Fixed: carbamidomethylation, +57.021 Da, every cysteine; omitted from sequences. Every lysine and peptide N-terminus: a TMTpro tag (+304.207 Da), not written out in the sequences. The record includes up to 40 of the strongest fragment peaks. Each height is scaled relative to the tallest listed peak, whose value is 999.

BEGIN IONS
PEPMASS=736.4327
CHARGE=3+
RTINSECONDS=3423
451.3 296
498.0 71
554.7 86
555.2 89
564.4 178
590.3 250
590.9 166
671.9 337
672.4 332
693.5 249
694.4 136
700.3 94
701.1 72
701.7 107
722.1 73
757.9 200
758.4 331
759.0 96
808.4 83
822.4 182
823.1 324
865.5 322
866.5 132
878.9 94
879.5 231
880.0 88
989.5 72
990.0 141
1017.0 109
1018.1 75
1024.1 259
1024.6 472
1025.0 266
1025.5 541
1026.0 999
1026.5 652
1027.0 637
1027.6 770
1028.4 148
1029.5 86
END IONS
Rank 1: KVTGNAYGDEIK
Match confidence: confident, 99%
Mods: only the fixed ones
Molecular formula: C80[13C]21H166N18[15N]6O29
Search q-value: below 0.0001
Source protein: D-alanyl-D-alanine carboxypeptidase (KY5_2768c, A0A291Q8D9)
Residues: 217-228
Species: Streptomyces formicae
Precursor neutral mass: 2206.276 Da
Order not fixed by the main ion series: K1-G4
Ion assignments: y_1 (451.3), b_4^2 (498.0), b_5^2 (554.7), y_2 (564.4), b_6^2 (590.3), b_7^2 (671.9), y_3 (693.5), y_3 M+1 (694.4), b_8^2 (700.3), b_9^2 (758.4), y_4 (808.4), b_10^2 (822.4), y_5 (865.5), y_5 M+1 (866.5), b_11^2 (878.9)

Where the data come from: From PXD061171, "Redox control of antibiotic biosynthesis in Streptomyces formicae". Taxon: Streptomyces formicae. Sample details: material: whole-cell biomass; medium: SFM agar; time: 5 days growth. Enzymatic digestion was performed using trypsin. Instrument: Orbitrap Eclipse (fragmentation by CID). Expect fragment mass errors of up to 0.5 m/z.